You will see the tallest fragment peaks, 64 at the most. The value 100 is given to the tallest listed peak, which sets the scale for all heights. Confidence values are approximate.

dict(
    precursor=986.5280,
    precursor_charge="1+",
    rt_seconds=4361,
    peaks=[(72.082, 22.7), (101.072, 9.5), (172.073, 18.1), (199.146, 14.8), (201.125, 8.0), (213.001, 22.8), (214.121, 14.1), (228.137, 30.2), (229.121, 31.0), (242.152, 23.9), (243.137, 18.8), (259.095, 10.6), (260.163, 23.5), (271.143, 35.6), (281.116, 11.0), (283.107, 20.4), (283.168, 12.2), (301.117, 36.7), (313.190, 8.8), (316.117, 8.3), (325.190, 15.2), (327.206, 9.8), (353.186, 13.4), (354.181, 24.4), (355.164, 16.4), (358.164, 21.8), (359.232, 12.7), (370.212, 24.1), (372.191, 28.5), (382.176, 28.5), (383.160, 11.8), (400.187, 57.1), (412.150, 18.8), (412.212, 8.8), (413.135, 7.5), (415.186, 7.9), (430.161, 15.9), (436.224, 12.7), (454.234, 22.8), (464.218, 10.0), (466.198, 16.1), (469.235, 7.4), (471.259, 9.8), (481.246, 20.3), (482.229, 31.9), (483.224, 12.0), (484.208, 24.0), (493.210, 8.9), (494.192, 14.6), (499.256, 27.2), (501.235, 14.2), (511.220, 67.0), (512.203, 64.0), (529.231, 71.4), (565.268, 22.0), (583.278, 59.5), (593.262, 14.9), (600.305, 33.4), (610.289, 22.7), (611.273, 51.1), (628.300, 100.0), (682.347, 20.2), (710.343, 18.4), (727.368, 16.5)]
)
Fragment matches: 260.16: y2; 359.23: y3; 229.12: b2; 358.16: b3; 415.19: b4; 529.23: b5; 628.30: b6; 727.37: b7; 242.15: y2-H2O; 511.22: b5-H2O; 512.20: b5-NH3; 610.29: b6-H2O; 611.27: b6-NH3; 710.34: b7-NH3; 201.13: a2; 501.24: a5; 600.31: a6; 271.14: internal GNV; 283.11: internal EGN-H2O; 301.12: internal EGN; 313.19: internal NVV; 316.12: internal EEG; 327.21: internal VVQ; 370.21: internal GNVV; 400.19: internal EGNV; 430.16: internal EEGN; 72.08: immonium V; 101.07: immonium Q
Candidates:
#1 VEEGNVVQL (90%)
#2 AEGAAEVVQI (5%)
PTMs: none
Share of listed intensity explained: 56%
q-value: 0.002
Taxon: Homo sapiens

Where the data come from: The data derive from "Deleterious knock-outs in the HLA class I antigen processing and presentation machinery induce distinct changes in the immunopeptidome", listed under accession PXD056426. Derived from Homo sapiens. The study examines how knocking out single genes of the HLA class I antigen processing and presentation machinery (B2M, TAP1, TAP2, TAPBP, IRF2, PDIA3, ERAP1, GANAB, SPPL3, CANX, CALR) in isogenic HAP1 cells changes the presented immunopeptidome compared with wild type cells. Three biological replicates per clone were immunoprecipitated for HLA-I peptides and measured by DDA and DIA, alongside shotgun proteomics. Sample details: strain: HAP1; material: cultured cells; extract: HLA class I immunopeptides (W6/32 immunoprecipitation). Prep note: protease digestion skipped. MS2 spectra: HCD, acquired on Q Exactive HF.